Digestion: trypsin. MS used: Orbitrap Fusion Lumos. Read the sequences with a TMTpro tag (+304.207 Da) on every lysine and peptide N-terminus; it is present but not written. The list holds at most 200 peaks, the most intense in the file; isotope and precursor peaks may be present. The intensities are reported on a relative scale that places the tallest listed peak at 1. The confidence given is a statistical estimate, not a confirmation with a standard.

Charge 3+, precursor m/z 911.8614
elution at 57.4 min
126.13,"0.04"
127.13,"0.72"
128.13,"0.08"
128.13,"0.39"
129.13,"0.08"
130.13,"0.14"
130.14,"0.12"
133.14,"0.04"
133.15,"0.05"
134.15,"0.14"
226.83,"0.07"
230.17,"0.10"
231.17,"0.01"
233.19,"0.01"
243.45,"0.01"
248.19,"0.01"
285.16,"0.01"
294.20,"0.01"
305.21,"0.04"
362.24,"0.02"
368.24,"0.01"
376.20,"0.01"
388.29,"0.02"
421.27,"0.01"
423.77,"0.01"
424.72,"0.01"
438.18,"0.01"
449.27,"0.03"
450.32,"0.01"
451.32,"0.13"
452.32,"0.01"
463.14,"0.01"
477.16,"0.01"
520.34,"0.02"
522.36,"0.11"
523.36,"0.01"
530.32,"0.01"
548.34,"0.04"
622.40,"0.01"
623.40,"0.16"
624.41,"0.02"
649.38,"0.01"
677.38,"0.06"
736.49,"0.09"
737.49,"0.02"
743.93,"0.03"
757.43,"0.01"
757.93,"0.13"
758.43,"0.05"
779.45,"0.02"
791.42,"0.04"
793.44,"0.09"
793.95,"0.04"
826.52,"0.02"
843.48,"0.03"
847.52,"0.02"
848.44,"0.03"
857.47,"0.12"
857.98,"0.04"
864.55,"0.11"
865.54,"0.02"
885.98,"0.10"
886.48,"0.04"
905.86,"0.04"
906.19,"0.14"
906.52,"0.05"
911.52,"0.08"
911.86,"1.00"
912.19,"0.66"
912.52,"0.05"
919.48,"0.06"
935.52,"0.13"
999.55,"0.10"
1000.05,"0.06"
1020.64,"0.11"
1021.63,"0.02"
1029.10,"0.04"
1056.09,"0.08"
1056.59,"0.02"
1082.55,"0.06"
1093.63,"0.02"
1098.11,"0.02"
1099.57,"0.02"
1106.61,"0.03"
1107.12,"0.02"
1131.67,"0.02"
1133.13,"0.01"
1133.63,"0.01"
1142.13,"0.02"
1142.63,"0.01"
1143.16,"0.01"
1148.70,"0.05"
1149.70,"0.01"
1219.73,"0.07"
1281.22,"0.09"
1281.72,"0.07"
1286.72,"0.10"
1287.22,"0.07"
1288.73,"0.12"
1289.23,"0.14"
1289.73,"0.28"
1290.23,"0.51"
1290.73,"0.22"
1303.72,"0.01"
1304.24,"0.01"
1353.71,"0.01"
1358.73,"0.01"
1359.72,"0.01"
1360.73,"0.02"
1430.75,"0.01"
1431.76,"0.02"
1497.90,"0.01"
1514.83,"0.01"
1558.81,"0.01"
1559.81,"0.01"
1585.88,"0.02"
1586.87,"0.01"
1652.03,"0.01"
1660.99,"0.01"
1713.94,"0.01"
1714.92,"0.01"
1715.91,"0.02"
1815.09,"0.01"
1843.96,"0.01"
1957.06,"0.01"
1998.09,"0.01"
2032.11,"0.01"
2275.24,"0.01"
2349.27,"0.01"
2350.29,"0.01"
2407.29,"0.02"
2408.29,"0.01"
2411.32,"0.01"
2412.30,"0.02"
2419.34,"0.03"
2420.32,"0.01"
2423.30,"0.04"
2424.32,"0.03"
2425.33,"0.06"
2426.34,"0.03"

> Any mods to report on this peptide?
Negative.

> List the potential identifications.
1. GSVENGAYKAQGVQLTAK (prob. 99%)

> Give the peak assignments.
y1 = 451.32; y2 = 522.36; y3 = 623.40; y4 = 736.49; y5 = 864.55; y7 = 1020.64; y8 = 1148.70; y9 = 1219.73; y10 = 1652.03; y10^2+ = 826.52; y11 = 1815.09; y14^2+ = 1029.10; y15^2+ = 1093.63; y16^2+ = 1143.16; b1 = 362.24; b2 = 449.27; b3 = 548.34; b4 = 677.38; b5 = 791.42; b6 = 848.44; b7 = 919.48; b8 = 1082.55; b9 = 1514.83; b9^2+ = 757.93; b10 = 1585.88; b10^2+ = 793.44; b11 = 1713.94; b11^2+ = 857.47; b12^2+ = 885.98; b13^2+ = 935.52; b14 = 1998.09; b14^2+ = 999.55; b15^2+ = 1056.09; b16^2+ = 1106.61; b17^2+ = 1142.13; y5-NH3 = 847.52; y5-H2O^2+ = 423.77; y8-NH3 = 1131.67; b3-H2O = 530.32; b16-NH3^2+ = 1098.11; b17-H2O^2+ = 1133.13; a2 = 421.27; a3 = 520.34; a4 = 649.38; precursor-H2O^3+ = 905.86; precursor-NH3^3+ = 906.19; precursor^3+ = 911.86; int QGV = 285.16; cleaved tag = 305.21; reporter = 126.13; reporter = 127.13; reporter = 128.13; reporter = 128.13; reporter = 129.13; reporter = 130.13; reporter = 130.14; reporter = 133.14; reporter = 133.15; reporter = 134.15; y1 isotope = 452.32; y2 isotope = 523.36; y3 isotope = 624.41; y4 isotope = 737.49; b9^2+ isotope = 758.43; b10^2+ isotope = 793.95; b11^2+ isotope = 857.98; y5 isotope = 865.54; b12^2+ isotope = 886.48; precursor-NH3^3+ isotope = 906.52; precursor^3+ isotope = 912.19; precursor^3+ 2nd isotope = 912.52; b14^2+ isotope = 1000.05; y7 isotope = 1021.63; b15^2+ isotope = 1056.59; b16^2+ isotope = 1107.12; b17-H2O^2+ isotope = 1133.63; b17^2+ isotope = 1142.63; y8 isotope = 1149.70

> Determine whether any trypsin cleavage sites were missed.
Yes, 1: after K9.

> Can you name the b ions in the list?
b1, b2, b3, b4, b5, b6, b7, b8, b9, b10, b11, b12, b13, b14, b15, b16 and b17.

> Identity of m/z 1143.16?
The signal at m/z 1143.16 corresponds to y16^2+, namely the last 16 residues (VENGAYKAQGVQLTAK), charge 2+.